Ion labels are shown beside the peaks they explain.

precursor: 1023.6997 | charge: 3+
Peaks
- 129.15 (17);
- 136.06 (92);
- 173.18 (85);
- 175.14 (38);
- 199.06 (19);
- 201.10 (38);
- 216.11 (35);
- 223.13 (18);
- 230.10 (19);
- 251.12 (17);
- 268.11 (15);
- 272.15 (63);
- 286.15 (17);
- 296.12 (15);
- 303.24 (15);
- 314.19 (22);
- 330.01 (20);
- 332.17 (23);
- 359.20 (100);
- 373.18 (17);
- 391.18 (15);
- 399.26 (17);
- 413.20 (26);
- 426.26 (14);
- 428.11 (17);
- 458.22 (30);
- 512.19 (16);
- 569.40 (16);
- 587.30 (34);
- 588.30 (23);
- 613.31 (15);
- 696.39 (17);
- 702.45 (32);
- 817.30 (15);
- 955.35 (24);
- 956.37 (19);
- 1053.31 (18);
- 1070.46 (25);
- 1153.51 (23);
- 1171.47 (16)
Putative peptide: no confident match
Observed mass: 3068.077 Da

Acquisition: This one is from Mus musculus. Instrument of acquisition: Orbitrap Fusion Lumos. MS2 resolution: low (0.5 m/z tolerance).